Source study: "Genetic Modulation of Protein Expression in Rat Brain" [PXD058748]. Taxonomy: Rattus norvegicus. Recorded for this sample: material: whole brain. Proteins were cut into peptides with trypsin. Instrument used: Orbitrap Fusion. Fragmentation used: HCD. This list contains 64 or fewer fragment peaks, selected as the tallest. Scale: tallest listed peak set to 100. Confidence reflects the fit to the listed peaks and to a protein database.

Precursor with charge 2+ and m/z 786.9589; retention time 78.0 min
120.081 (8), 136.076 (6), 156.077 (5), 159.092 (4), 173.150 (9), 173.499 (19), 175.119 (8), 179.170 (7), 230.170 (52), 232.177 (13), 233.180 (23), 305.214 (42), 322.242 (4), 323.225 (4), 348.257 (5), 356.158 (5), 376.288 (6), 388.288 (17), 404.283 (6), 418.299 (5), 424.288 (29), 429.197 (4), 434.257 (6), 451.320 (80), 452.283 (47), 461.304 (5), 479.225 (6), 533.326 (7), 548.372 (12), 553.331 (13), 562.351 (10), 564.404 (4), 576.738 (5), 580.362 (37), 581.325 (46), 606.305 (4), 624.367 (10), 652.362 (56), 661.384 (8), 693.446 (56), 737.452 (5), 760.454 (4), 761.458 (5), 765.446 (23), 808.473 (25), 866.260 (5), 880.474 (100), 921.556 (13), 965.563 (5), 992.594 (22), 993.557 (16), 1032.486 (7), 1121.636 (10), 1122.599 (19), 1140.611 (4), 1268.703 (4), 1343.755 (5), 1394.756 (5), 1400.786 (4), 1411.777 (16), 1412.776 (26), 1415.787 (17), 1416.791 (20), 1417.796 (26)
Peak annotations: 451.320 y1 | 580.362 y2 | 693.446 y3 | 808.473 y4 | 921.556 y5 | 992.594 y6 | 1121.636 y7 | 452.283 b1 | 581.325 b2 | 652.362 b3 | 765.446 b4 | 880.474 b5 | 993.557 b6 | 1122.599 b7 | 562.351 y2-18 | 424.288 a1 | 553.331 a2 | 624.367 a3 | 737.452 a4 | 965.563 a6 | 429.197 int(EALD) | 120.081 imm F | 305.214 tag ion
Potential peptides:
  [TMTpro]-FEALDIEK[TMTpro] 99%
PTMs: a TMTpro tag on the N-terminus and a TMTpro tag on K8; Chemical formula: C60[13C]14H119N11[15N]4O21; Theoretical neutral mass: 1571.9056 Da; Matched intensity: 63%; Backbone bonds with an ion: 7 of 7; Neutral mass: 1571.903 Da; Stretches of unproven order: none